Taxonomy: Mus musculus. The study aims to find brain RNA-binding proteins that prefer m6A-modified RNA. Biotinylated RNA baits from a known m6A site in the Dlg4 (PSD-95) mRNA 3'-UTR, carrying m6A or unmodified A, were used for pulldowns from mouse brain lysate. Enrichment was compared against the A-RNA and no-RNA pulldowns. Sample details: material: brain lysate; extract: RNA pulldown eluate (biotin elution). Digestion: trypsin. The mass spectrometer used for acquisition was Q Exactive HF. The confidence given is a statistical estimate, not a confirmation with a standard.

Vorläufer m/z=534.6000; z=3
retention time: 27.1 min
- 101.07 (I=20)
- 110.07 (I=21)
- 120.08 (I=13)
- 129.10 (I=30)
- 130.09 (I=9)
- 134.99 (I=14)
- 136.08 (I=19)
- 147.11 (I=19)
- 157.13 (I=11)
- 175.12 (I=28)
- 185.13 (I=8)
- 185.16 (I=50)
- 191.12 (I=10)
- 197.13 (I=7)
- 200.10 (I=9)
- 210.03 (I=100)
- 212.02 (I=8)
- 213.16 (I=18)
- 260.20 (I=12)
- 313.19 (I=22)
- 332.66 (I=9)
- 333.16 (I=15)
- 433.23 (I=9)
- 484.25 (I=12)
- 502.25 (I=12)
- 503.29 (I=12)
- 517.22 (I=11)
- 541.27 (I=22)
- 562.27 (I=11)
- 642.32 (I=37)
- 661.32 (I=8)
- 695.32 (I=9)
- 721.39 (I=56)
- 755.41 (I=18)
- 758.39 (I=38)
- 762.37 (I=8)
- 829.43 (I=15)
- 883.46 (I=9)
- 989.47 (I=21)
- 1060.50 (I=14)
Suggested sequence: VLGGGSAAC[Carbamidomethyl]APVSHYR
Est. probability: 90%
Share of listed intensity explained: 32%; Backbone bonds with an ion: 7 of 15; Species: Mus musculus
Fragment annotation: [(110.07, "H immonium"), (136.08, "Y immonium"), (175.12, "y1"), (185.16, "a2"), (213.16, "b2"), (562.27, "y4"), (695.32, "y14++"), (758.39, "y6"), (829.43, "y7"), (989.47, "y8"), (1060.50, "y9")]
Likely interfering peptide: IAQITGPPDR (2+), giving b2 185.13, b3 313.19, y4 484.25, y5 541.27, y6 642.32, y7 755.41, y8 883.46